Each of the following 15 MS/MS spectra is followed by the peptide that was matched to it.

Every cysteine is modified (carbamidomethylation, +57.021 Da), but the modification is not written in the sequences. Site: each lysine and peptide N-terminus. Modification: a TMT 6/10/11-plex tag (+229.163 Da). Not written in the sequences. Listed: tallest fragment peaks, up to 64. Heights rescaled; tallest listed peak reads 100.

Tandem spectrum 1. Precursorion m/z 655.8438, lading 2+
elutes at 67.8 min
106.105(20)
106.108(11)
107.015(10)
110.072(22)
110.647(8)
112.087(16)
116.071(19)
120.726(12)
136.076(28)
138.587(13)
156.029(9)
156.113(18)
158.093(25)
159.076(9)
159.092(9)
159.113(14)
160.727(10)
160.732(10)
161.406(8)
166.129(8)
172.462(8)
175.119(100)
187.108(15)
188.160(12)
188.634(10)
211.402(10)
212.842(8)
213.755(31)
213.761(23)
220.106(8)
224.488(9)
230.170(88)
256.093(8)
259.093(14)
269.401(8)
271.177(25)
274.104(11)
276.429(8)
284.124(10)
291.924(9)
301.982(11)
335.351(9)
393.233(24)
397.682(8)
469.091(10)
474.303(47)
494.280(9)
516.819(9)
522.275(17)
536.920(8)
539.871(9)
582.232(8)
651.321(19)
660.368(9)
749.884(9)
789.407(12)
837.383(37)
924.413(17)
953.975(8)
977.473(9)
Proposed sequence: YEEADSVLR
Certainty: 0.99
Mods: only the fixed ones | Elemental formula: C54[13C]4H92N13[15N]O20 | Precursor error: +1.0 ppm | Cleavages seen: 6 of 8 | Neutral mass: 1309.673 Da
Peak annotations:
175.119,y1
230.170,intact tag
474.303,y4
837.383,b5
136.076,immonium Y
271.177,y2-NH3
158.093,y1-NH3
393.233,b1
651.321,b3
924.413,b6
522.275,b2
112.087,immonium R-NH3
789.407,y7
274.104,internal ADS
494.280,a2
660.368,y6
256.093,internal ADS-H2O

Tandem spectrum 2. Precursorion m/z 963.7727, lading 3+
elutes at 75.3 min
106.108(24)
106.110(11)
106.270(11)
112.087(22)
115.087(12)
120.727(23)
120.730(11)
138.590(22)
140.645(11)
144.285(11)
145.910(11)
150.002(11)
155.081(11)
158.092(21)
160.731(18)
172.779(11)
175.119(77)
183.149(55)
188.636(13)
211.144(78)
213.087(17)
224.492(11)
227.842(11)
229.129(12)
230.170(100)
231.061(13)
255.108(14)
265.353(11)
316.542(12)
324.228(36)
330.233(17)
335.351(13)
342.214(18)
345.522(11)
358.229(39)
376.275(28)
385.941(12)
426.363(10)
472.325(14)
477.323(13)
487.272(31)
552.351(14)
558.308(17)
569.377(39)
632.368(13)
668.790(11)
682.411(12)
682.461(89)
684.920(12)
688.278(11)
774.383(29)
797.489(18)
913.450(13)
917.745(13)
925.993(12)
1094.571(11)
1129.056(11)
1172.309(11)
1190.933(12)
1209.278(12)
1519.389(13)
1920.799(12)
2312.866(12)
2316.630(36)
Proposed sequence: QEATDRPDGGM[Oxidation]DNDDDDDIPLLAR
Certainty: 0.90
Mods: oxidation on M11 | Elemental formula: C113[13C]4H186N33[15N]O49S | Precursor error: +1.0 ppm | Cleavages seen: 9 of 23 | Neutral mass: 2888.296 Da
Peak annotations:
230.170,intact tag
682.461,y6
175.119,y1
358.229,b1
569.377,y5
324.228,internal IPL
487.272,b2
774.383,b5
112.087,immonium R-NH3
158.092,y1-NH3
797.489,y7
342.214,y3-NH3
330.233,a1
558.308,b3
552.351,y5-NH3
472.325,y4
913.450,b6-NH3
229.129,y2-NH3

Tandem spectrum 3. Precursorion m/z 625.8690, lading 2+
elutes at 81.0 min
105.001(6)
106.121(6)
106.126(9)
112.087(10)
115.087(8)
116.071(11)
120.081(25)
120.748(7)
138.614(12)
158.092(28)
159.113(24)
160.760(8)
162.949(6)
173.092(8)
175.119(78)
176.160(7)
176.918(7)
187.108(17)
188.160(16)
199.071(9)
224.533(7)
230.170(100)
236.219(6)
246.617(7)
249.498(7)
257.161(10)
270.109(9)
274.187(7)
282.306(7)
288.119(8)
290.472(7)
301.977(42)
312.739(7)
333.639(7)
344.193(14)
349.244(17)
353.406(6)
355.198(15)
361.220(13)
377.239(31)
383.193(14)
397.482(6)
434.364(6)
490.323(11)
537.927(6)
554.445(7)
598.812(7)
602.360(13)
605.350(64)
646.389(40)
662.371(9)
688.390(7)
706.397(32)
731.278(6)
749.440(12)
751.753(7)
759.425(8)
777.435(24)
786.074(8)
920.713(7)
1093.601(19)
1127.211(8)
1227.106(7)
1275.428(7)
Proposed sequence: FLDTAISVR
Certainty: 0.99
Mods: only the fixed ones | Elemental formula: C54[13C]4H96N13[15N]O16 | Precursor error: +0.1 ppm | Cleavages seen: 8 of 8 | Neutral mass: 1249.723 Da
Peak annotations:
230.170,intact tag
175.119,y1
605.350,b3
646.389,y6
706.397,b4
377.239,b1
158.092,y1-NH3
120.081,immonium F
777.435,b5
159.113,internal SV-CO
187.108,internal SV
349.244,a1
344.193,y3-NH3
361.220,y3
749.440,a5
490.323,b2
257.161,y2-NH3
112.087,immonium R-NH3
270.109,internal DTA-H2O
288.119,internal DTA
759.425,b5-H2O
173.092,internal TA
274.187,y2
688.390,b4-H2O

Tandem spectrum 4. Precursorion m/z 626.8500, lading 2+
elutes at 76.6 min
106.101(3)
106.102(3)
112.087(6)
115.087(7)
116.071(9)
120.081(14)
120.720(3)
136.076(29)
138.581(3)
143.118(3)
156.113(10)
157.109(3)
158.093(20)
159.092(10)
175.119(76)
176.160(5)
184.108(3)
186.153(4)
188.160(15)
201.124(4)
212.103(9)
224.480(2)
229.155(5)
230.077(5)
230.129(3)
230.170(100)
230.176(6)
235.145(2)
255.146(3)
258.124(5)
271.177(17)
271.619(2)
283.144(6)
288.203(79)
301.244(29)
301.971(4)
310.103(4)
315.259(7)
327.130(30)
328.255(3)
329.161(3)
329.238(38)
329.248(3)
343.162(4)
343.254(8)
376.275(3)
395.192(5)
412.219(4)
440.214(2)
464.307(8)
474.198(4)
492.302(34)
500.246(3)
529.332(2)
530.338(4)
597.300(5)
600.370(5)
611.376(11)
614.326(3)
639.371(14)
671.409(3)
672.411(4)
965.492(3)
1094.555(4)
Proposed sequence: VYFPNDLR
Certainty: 0.98
Mods: only the fixed ones | Elemental formula: C56[13C]4H90N13[15N]O15 | Precursor error: +3.2 ppm | Cleavages seen: 5 of 7 | Neutral mass: 1251.685 Da
Peak annotations:
230.170,intact tag
288.203,y2
175.119,y1
329.238,b1
492.302,b2
327.130,internal PND
301.244,a1
136.076,immonium Y
158.093,y1-NH3
271.177,y2-NH3
639.371,b3
120.081,immonium F
611.376,a3
212.103,internal PN
464.307,a2
112.087,immonium R-NH3
230.077,internal ND
597.300,y5-NH3
474.198,internal FPND
343.162,internal NDL
157.109,y1-H2O
965.492,b6
184.108,internal PN-CO
614.326,y5
500.246,y4-NH3
440.214,internal PNDL

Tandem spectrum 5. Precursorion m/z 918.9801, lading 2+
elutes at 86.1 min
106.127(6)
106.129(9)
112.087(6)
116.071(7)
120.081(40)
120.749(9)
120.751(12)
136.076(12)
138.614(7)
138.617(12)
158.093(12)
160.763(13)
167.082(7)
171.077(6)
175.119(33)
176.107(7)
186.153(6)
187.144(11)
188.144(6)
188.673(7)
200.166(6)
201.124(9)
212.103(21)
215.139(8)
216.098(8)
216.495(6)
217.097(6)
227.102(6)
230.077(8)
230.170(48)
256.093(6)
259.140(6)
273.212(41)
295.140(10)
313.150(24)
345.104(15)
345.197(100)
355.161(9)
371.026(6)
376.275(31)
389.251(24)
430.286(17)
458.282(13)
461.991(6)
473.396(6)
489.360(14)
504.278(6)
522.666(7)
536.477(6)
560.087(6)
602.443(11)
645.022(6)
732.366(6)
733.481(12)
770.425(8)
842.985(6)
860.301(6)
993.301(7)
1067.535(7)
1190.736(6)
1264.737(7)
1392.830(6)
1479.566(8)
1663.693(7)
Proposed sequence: DIPNTLSSFEDLTR
Certainty: 0.90
Mods: only the fixed ones | Elemental formula: C77[13C]4H130N19[15N]O28 | Precursor error: -0.6 ppm | Cleavages seen: 6 of 13 | Neutral mass: 1835.946 Da
Peak annotations:
345.197,b1
230.170,intact tag
120.081,immonium F
175.119,y1
313.150,internal PNT
389.251,y3
430.286,a2
458.282,b2
158.093,y1-NH3
295.140,internal PNT-H2O
770.425,b5
1067.535,y9
259.140,y2-NH3
112.087,immonium R-NH3
504.278,y4

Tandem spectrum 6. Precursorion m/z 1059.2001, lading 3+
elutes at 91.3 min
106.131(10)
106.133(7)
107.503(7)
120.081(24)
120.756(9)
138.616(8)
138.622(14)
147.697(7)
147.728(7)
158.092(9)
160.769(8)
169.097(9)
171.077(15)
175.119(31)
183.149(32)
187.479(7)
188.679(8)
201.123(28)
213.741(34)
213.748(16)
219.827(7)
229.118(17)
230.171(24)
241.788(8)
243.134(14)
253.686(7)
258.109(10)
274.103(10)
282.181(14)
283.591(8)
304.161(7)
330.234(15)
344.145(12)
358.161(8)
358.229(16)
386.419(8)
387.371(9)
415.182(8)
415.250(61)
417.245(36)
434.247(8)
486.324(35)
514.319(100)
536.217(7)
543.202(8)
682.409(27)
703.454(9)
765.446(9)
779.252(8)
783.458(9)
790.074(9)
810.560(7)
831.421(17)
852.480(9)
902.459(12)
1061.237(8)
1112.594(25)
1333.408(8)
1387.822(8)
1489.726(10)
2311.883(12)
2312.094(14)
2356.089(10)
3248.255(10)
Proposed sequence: QGVPATSTSSDAFDLDLEPIAGELDLER
Certainty: 0.90
Mods: only the fixed ones | Elemental formula: C134[13C]4H220N33[15N]O51 | Precursor error: +0.4 ppm | Cleavages seen: 11 of 27 | Neutral mass: 3174.578 Da
Peak annotations:
514.319,b3
415.250,b2
417.245,y3
486.324,a3
175.119,y1
201.123,internal DL-CO
682.409,b5
1112.594,y10
230.171,intact tag
120.081,immonium F
229.118,internal DL
831.421,y7
358.229,b1
330.234,a1
243.134,internal LE
282.181,internal PIA
902.459,y8
344.145,internal DLD
274.103,internal SDA
258.109,internal AGE
169.097,internal PA
783.458,b6
158.092,y1-NH3
852.480,b7-H2O
765.446,b6-H2O
415.182,internal GELD
358.161,internal DLE
304.161,y2

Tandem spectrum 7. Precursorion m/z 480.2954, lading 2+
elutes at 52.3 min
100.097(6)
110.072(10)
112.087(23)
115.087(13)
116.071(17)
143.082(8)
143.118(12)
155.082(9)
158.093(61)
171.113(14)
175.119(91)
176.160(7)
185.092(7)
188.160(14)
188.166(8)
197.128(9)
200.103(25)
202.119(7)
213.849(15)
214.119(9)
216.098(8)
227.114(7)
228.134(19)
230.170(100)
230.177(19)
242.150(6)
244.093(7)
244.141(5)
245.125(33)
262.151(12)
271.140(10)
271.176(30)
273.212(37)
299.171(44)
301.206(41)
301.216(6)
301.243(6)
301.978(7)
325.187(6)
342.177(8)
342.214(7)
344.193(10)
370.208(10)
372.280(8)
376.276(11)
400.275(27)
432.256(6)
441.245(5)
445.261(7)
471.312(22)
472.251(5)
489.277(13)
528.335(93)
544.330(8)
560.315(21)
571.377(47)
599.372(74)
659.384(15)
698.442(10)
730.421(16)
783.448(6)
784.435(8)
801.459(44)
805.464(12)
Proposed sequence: ANLAVSR
Certainty: 0.95
Mods: only the fixed ones | Elemental formula: C38[13C]4H75N12[15N]O12 | Precursor error: -0.0 ppm | Cleavages seen: 5 of 6 | Neutral mass: 958.576 Da
Peak annotations:
230.170,intact tag
528.335,b3
175.119,y1
599.372,b4
158.093,y1-NH3
571.377,a4
299.171,internal NLA
301.206,b1
273.212,a1
245.125,y2-NH3
112.087,immonium R-NH3
659.384,y6
262.151,y2
344.193,y3-NH3
698.442,b5
432.256,y4
244.141,y2-H2O

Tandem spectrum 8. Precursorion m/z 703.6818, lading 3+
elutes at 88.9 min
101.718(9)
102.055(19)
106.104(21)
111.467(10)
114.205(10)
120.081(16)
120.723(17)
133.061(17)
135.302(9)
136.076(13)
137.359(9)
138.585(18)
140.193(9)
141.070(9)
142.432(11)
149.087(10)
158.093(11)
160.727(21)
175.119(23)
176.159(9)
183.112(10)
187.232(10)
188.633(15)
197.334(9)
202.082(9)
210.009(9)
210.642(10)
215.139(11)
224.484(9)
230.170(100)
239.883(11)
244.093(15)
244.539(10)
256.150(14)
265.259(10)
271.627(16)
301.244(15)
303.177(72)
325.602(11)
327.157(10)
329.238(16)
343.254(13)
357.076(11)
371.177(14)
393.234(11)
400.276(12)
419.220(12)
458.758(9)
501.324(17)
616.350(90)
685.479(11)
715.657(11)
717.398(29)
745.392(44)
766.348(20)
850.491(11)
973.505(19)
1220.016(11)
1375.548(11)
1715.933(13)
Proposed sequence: GTLDELDQEISNFDQR
Certainty: 0.90
Mods: only the fixed ones | Elemental formula: C86[13C]4H142N23[15N]O34 | Precursor error: +0.5 ppm | Cleavages seen: 7 of 15 | Neutral mass: 2108.024 Da
Peak annotations:
230.170,intact tag
616.350,b4
303.177,y2
745.392,b5
717.398,a5
175.119,y1
766.348,y6
973.505,b7
102.055,immonium E
501.324,b3
120.081,immonium F
158.093,y1-NH3

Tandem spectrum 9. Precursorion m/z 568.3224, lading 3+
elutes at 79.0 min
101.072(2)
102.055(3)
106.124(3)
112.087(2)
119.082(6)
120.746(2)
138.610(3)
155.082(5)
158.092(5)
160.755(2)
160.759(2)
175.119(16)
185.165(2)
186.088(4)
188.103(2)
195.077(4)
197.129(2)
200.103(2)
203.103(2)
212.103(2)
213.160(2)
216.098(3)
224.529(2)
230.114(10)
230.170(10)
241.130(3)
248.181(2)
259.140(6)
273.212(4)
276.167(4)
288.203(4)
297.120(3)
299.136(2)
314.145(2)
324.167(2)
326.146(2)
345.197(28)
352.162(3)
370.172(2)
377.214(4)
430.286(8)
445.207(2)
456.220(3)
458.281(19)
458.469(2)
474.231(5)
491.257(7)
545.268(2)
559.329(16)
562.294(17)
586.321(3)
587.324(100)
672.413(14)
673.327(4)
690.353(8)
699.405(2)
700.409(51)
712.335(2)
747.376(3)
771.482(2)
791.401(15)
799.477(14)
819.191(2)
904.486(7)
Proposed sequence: DIELVITQANTTR
Certainty: 0.99
Mods: only the fixed ones | Elemental formula: C70[13C]4H128N19[15N]O25 | Precursor error: -0.6 ppm | Cleavages seen: 12 of 12 | Neutral mass: 1701.945 Da
Peak annotations:
587.324,b3
700.409,b4
345.197,b1
458.281,b2
562.294,y5
559.329,a3
175.119,y1
791.401,y7
672.413,a4
799.477,b5
230.114,internal TQ
230.170,intact tag
690.353,y6
430.286,a2
491.257,y4
904.486,y8
259.140,y2-NH3
158.092,y1-NH3
474.231,y4-NH3
673.327,y6-NH3
186.088,internal AN
276.167,y2
377.214,y3
102.055,immonium E
216.098,internal NT
203.103,internal TT
771.482,a5
545.268,y5-NH3
200.103,internal QA
213.160,internal LV
185.165,internal LV-CO
112.087,immonium R-NH3
101.072,immonium Q
212.103,internal TQ-H2O
314.145,internal QAN
188.103,internal NT-CO

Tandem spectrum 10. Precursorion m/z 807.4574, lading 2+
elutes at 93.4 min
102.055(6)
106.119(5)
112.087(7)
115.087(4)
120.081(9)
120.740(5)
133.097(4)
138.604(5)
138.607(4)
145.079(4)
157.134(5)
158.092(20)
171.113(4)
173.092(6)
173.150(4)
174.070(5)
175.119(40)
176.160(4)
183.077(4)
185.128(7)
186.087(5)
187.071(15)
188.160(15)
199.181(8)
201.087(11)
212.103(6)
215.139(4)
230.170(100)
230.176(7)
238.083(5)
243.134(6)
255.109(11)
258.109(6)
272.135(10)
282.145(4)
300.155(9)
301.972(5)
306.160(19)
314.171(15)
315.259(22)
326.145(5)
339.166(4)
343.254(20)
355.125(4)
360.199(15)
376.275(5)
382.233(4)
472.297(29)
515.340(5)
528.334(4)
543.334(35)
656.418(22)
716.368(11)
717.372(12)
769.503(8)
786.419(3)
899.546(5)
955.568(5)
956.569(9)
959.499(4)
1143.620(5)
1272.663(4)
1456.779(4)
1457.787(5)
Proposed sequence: IEALLEGLGEANR
Certainty: 0.99
Mods: only the fixed ones | Elemental formula: C67[13C]4H121N18[15N]O23 | Precursor error: +0.9 ppm | Cleavages seen: 9 of 12 | Neutral mass: 1612.900 Da
Peak annotations:
230.170,intact tag
175.119,y1
543.334,b3
472.297,b2
656.418,b4
315.259,a1
343.254,b1
158.092,y1-NH3
360.199,y3
314.171,internal EAL
716.368,y7
272.135,y2-NH3
300.155,internal LEG
769.503,b5
112.087,immonium R-NH3
102.055,immonium E
258.109,internal GEA
955.568,b7
515.340,a3
282.145,internal LEG-H2O

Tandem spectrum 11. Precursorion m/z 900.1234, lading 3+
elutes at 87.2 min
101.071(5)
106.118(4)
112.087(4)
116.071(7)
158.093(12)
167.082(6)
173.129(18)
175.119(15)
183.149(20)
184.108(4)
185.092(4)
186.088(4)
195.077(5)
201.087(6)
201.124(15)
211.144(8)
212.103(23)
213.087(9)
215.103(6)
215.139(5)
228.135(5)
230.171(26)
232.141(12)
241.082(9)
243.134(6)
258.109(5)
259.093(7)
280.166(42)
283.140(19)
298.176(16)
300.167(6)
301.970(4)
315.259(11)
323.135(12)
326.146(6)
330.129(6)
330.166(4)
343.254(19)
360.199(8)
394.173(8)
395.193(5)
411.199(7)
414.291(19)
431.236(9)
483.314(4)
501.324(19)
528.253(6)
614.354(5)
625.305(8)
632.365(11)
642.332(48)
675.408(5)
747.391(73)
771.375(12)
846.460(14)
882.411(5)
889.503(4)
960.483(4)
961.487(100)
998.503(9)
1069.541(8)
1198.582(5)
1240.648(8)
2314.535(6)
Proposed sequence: LASMDVDPLSLEEAVQEPNAQGR
Certainty: 0.99
Mods: only the fixed ones | Elemental formula: C111[13C]4H189N30[15N]O41S | Precursor error: +0.0 ppm | Cleavages seen: 16 of 22 | Neutral mass: 2697.348 Da
Peak annotations:
961.487,b7
747.391,b5
642.332,y6
280.166,internal PLS-H2O
230.171,intact tag
212.103,internal PN
183.149,internal PL-CO
501.324,b3
283.140,internal PNA
414.291,b2
343.254,b1
173.129,internal LS-CO
298.176,internal PLS
175.119,y1
201.124,internal LS
846.460,b6
232.141,y2
158.093,y1-NH3
771.375,y7
632.365,b4
315.259,a1
241.082,internal EE-H2O
998.503,y9
213.087,internal DP
431.236,y4
360.199,y3
1069.541,y10
211.144,internal PL
625.305,y6-NH3
1240.648,b10-H2O
259.093,internal EE
411.199,internal PNAQ
528.253,y5-NH3
201.087,internal EA
243.134,internal LE
330.129,internal DVD
215.103,internal DV
882.411,y8-NH3
1198.582,y11
614.354,b4-H2O
215.139,internal LE-CO
258.109,internal QE
228.135,internal VQ
101.071,immonium Q
185.092,internal DP-CO
330.166,internal SLE
483.314,b3-H2O
112.087,immonium R-NH3
184.108,internal PN-CO
186.088,internal NA

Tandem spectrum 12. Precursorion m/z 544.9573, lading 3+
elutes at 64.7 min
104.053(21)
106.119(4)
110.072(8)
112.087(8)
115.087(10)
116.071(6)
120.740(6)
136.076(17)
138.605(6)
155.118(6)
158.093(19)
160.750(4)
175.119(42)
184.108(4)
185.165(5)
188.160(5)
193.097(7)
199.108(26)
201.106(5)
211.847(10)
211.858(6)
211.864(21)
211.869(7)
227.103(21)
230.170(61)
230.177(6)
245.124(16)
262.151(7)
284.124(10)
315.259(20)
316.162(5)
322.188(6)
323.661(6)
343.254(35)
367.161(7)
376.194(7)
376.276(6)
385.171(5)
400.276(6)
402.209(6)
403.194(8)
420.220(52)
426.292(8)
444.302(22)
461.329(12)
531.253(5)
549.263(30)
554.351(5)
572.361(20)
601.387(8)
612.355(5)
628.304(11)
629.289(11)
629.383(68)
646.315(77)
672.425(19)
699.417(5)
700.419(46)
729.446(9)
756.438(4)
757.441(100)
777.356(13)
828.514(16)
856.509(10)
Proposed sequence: LTQGAGVMPEGTSR
Certainty: 0.99
Mods: only the fixed ones | Elemental formula: C65[13C]4H118N19[15N]O23S | Precursor error: -0.2 ppm | Cleavages seen: 12 of 13 | Neutral mass: 1631.850 Da
Peak annotations:
757.441,b6
646.315,y6
629.383,b4
230.170,intact tag
420.220,y4
700.419,b5
175.119,y1
343.254,b1
549.263,y5
199.108,internal PE-CO
444.302,b2
104.053,immonium M
227.103,internal PE
315.259,a1
572.361,b3
158.093,y1-NH3
672.425,a5
828.514,a7
245.124,y2-NH3
777.356,y7
629.289,y6-NH3
628.304,y6-H2O
284.124,internal PEG
856.509,b7
729.446,a6
112.087,immonium R-NH3
426.292,b2-H2O
601.387,a4
403.194,y4-NH3
262.151,y2
323.661,y6(2+)
402.209,y4-H2O
385.171,internal PEGT
554.351,b3-H2O
531.253,y11(2+)
612.355,b4-NH3

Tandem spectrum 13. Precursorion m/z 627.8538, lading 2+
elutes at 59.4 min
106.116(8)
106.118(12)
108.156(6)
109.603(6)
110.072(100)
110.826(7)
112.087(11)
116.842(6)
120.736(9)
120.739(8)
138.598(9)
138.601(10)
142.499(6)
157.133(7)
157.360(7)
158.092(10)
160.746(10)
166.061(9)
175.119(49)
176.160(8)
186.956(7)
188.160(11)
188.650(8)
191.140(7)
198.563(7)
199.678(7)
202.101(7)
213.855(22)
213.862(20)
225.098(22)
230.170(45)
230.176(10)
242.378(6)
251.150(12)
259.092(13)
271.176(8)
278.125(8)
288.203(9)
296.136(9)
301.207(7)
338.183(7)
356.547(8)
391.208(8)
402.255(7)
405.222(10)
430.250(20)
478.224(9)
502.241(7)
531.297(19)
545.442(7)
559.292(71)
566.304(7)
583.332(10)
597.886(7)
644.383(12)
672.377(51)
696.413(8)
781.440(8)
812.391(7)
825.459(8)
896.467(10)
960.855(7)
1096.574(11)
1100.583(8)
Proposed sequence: AEELHSALR
Certainty: 0.99
Mods: only the fixed ones | Elemental formula: C51[13C]4H92N15[15N]O17 | Precursor error: -0.0 ppm | Cleavages seen: 8 of 8 | Neutral mass: 1253.693 Da
Peak annotations:
110.072,immonium H
559.292,b3
672.377,b4
175.119,y1
230.170,intact tag
225.098,internal HS
430.250,b2
531.297,a3
259.092,internal EE
251.150,internal LH
644.383,a4
112.087,immonium R-NH3
583.332,y5
158.092,y1-NH3
896.467,b6
405.222,b5(2+)
296.136,internal HSA
288.203,y2
278.125,internal HSA-H2O
696.413,y6
825.459,y7
271.176,y2-NH3
338.183,internal LHS
566.304,y5-NH3
301.207,b1
402.255,a2

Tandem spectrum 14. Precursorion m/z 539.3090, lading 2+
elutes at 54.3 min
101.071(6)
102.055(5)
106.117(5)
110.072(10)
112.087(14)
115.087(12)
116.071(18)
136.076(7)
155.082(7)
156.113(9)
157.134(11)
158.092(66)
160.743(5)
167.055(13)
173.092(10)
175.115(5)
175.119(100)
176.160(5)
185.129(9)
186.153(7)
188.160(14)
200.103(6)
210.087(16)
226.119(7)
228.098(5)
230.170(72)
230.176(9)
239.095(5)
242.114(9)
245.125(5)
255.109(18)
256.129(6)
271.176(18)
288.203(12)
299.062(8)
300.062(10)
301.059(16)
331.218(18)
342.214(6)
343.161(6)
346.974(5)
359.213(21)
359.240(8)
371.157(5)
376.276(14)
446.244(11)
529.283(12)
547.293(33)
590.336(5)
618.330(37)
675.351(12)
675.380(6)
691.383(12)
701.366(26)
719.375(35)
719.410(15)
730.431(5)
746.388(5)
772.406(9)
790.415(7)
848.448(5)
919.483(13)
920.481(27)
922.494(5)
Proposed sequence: ESTATALR
Certainty: 0.99
Mods: only the fixed ones | Elemental formula: C42[13C]4H81N12[15N]O16 | Precursor error: +0.5 ppm | Cleavages seen: 7 of 7 | Neutral mass: 1076.603 Da
Peak annotations:
175.119,y1
230.170,intact tag
158.092,y1-NH3
618.330,b4
719.375,b5
547.293,b3
701.366,b5-H2O
359.213,b1
271.176,y2-NH3
331.218,a1
719.410,y7
112.087,immonium R-NH3
691.383,a5
529.283,b3-H2O
288.203,y2
446.244,b2
157.134,internal AL-CO
173.092,internal TA
185.129,internal AL
772.406,b6-H2O
359.240,y3
790.415,b6
155.082,internal TA-H2O
342.214,y3-NH3
102.055,immonium E
590.336,a4

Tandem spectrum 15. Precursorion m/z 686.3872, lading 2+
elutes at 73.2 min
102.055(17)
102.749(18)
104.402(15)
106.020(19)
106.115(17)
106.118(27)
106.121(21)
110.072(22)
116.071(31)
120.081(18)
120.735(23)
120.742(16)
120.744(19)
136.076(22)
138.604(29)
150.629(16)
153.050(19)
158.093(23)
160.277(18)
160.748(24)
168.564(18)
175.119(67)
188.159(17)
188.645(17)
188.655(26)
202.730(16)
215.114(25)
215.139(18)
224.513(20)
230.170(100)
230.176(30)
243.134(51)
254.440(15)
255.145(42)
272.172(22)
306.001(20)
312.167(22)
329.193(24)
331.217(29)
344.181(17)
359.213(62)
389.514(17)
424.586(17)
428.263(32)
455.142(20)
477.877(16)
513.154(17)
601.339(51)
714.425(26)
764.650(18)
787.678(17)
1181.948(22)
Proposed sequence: ELELTEVGPR
Certainty: 0.99
Mods: only the fixed ones | Elemental formula: C57[13C]4H103N14[15N]O20 | Precursor error: -0.7 ppm | Cleavages seen: 7 of 9 | Neutral mass: 1370.760 Da
Peak annotations:
230.170,intact tag
175.119,y1
359.213,b1
601.339,b3
255.145,y2-NH3
428.263,y4
331.217,a1
714.425,b4
329.193,y3
158.093,y1-NH3
312.167,y3-NH3
272.172,y2
102.055,immonium E
344.181,internal ELT

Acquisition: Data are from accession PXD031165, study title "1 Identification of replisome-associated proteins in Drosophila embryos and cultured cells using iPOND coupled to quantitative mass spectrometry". The biological material was derived from Drosophila melanogaster. Sample conditions: material: whole embryos; time: 3-5 h after egg laying (post-MZT); extract: iPOND streptavidin pull-down of EdU-labelled nascent chromatin; multiplexed conditions: EdU pulse and thymidine chase replicates. Proteolysis was carried out with trypsin. Note that fragmentation was by HCD.